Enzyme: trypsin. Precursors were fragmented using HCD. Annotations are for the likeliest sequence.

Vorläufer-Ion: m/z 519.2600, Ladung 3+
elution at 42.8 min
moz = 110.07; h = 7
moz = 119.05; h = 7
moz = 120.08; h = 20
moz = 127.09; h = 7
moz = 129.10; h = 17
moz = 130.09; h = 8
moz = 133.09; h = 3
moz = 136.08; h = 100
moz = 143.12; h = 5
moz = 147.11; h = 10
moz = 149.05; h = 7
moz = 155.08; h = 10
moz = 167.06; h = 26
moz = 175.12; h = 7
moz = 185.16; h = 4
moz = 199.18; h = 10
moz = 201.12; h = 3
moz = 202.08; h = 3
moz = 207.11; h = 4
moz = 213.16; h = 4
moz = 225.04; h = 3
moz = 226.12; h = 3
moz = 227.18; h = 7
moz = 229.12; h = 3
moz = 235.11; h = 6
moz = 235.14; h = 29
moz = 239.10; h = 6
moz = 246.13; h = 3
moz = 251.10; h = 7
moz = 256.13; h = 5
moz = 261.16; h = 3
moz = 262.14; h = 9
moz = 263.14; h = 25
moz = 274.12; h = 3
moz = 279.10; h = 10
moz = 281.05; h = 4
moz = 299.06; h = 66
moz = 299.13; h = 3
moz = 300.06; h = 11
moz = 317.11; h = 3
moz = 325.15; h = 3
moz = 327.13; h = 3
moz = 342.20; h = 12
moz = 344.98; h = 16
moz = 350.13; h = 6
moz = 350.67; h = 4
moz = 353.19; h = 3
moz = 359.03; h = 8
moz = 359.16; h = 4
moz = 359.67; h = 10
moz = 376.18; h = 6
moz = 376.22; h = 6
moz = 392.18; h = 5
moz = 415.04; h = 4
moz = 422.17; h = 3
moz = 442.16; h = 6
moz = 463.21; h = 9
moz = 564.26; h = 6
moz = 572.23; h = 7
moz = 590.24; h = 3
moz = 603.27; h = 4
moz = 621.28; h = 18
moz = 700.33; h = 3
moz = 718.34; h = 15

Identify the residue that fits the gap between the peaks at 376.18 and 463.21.
The two peaks differ by 87.03; this matches serine (S), residue mass 87.03.

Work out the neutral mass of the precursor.
Take the m/z, subtract 1.00728, multiply what remains by 3, and you get 1554.758 Da.

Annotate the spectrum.
147.11 is y1 +K | 262.14 is y2 +D | 376.18 is y3 +N | 463.21 is y4 +S | 564.26 is y5 +T | 621.28 is y6 +G | 718.34 is y7 +P | 359.67 is y7^2 | 263.14 is b2 +YV | 376.22 is b3 +L | 129.10 is y1-18 | 130.09 is y1-17 | 359.16 is y3-17 | 274.12 is y5-17^2 | 603.27 is y6-18 | 700.33 is y7-18 | 350.67 is y7-18^2 | 235.14 is a2 | 127.09 is int(PG-28) | 155.08 is int(PG) | 185.16 is int(VL-28) | 199.18 is int(LL-28) | 201.12 is int(LD-28) | 202.08 is int(SN) | 207.11 is int(YA-28) | 213.16 is int(VL) | 226.12 is int(APG) | 227.18 is int(LL) | 229.12 is int(LD) | 235.11 is int(YA) | 251.10 is int(DY-28) | 256.13 is int(PGT) | 279.10 is int(DY) | 317.11 is int(SND) | 342.20 is int(LLD) | 350.13 is int(DYA) | 392.18 is int(LDY) | 572.23 is int(PGTSND) | 136.08 is imm. Y

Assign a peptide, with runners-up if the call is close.
YVLLDYAPGTSNDK
Match confidence: 99%

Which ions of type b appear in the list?
b2 and b3.

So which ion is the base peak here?
Ion: imm. Y. m/z: 136.08. Corresponds to the immonium ion of tyrosine.

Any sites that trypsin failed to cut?
No, none.